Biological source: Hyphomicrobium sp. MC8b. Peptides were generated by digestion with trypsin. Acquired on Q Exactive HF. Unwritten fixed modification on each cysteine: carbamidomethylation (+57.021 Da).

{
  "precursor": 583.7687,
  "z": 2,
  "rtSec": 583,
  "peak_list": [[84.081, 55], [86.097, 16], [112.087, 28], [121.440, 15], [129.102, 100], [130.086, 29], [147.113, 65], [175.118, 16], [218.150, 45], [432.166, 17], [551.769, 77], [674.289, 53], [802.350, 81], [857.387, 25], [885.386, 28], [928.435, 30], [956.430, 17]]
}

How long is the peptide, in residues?
Residue count: 10.

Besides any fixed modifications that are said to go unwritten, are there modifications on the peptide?
Yes - oxidation on M8.

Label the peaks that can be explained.
mz,ion
84.081,imm K-NH3
86.097,imm L/I
112.087,imm R-NH3
129.102,y1-H2O
130.086,y1-NH3
147.113,y1
218.150,y2
432.166,b3
551.769,p-CH4SO^2
674.289,b5
802.350,b7
885.386,b8-CH4SO
956.430,b9-CH4SO

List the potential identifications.
1) RCDLEAGM[Oxidation]AK (almost certain, 99%)